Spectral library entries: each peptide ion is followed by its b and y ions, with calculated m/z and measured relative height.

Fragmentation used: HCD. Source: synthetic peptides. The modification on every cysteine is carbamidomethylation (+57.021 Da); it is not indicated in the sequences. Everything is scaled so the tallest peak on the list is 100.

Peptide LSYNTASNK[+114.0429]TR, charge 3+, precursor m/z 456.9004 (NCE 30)
175.119 <15> = y1
201.123 <20> = b2
259.656 <3> = y3^2
276.167 <28> = y2
360.193 <7> = y5^2
395.712 <4> = y6^2
446.236 <7> = y7^2
478.230 <4> = b4
503.257 <11> = y8^2
518.305 <26> = y3
579.277 <7> = b5
584.789 <8> = y9^2
632.347 <42> = y4
719.379 <100> = y5
790.417 <51> = y6
891.464 <34> = y7
1005.507 <23> = y8

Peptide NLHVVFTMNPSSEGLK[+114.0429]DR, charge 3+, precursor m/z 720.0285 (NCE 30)
175.119 <22> = y1
228.134 <8> = b2
290.146 <13> = y2
365.193 <21> = b3
464.262 <27> = b4
528.768 <10> = b9^2
532.284 <17> = y3
551.778 <100> = y9^2
563.330 <27> = b5
608.799 <7> = y10^2
645.368 <13> = y4
674.320 <10> = y11^2
702.389 <59> = y5
710.398 <28> = b6
811.446 <38> = b7
831.432 <27> = y6
918.464 <63> = y7
942.487 <24> = b8
1005.496 <39> = y8
1056.530 <57> = b9
1102.549 <64> = y9
1216.592 <11> = y10

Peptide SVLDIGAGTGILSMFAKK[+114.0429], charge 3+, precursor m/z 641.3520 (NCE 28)
187.108 <85> = b2
261.156 <24> = y1
300.192 <19> = b3
369.702 <7> = y5^2
389.251 <23> = y2
413.218 <6> = y6^2
415.219 <47> = b4
460.288 <28> = y3
469.760 <8> = y7^2
528.303 <19> = b5
554.813 <3> = y9^2
585.324 <4> = b6
607.356 <58> = y4
633.847 <16> = y11^2
656.361 <5> = b7
669.366 <15> = y12^2
697.877 <64> = y13^2
713.383 <6> = b8
738.397 <38> = y5
754.419 <43> = y14^2
811.932 <50> = y15^2
814.430 <4> = b9
825.429 <97> = y6
868.474 <100> = y16^2
871.452 <16> = b10
938.513 <66> = y7
984.536 <18> = b11
1051.597 <8> = y8
1108.618 <21> = y9
1209.666 <8> = y10
1266.688 <12> = y11

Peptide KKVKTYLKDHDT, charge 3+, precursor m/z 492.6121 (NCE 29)
120.066 <15> = y1
129.102 <100> = b2^2
235.092 <23> = y2
257.197 <6> = b2
293.208 <2> = b5^2
356.266 <11> = b3
364.682 <5> = y6^2
372.151 <12> = y3
374.739 <8> = b6^2
431.281 <10> = b7^2
446.214 <7> = y7^2
484.361 <11> = b4
487.178 <13> = y4
495.329 <3> = b8^2
496.738 <6> = y8^2
552.842 <3> = b9^2
560.785 <17> = y9^2
610.320 <40> = y10^2
615.273 <21> = y5
621.372 <27> = b10^2
674.367 <80> = y11^2
678.885 <22> = b11^2
728.357 <23> = y6
748.472 <3> = b6
861.556 <6> = b7
891.421 <8> = y7
992.468 <14> = y8
1120.563 <4> = y9

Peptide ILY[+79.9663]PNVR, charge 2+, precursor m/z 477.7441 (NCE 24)
175.119 <3> = y1
227.175 <34> = b2
274.187 <1> = y2
364.660 <3> = y5^2
388.230 <1> = y3
421.202 <68> = y6^2
470.205 <36> = b3
485.283 <72> = y4
681.301 <2> = b5
728.313 <100> = y5
841.397 <32> = y6

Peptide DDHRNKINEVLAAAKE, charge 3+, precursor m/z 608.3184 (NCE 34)
148.060 <87> = y1
231.061 <3> = b2
276.155 <100> = y2
347.193 <29> = y3
368.120 <11> = b3
383.683 <46> = b6^2
418.230 <21> = y4
440.225 <39> = b7^2
489.267 <29> = y5
497.247 <18> = b8^2
524.221 <11> = b4
561.768 <46> = b9^2
602.351 <37> = y6
611.302 <55> = b10^2
638.264 <9> = b5
667.844 <30> = b11^2
701.419 <11> = y7
703.363 <44> = b12^2
738.881 <42> = b13^2
766.359 <16> = b6
774.400 <22> = b14^2
830.462 <6> = y8
879.443 <8> = b7
944.505 <11> = y9
993.486 <3> = b8
1122.529 <2> = b9

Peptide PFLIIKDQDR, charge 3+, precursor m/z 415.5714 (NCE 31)
175.119 <35> = y1
245.128 <51> = b2
290.146 <6> = y2
331.167 <25> = y5^2
358.213 <53> = b3
387.709 <29> = y6^2
418.204 <54> = y3
444.251 <23> = y7^2
471.297 <12> = b4
500.793 <24> = y8^2
533.231 <92> = y4
574.327 <15> = y9^2
584.381 <1> = b5
661.326 <100> = y5
774.410 <90> = y6
887.495 <37> = y7
1000.579 <1> = y8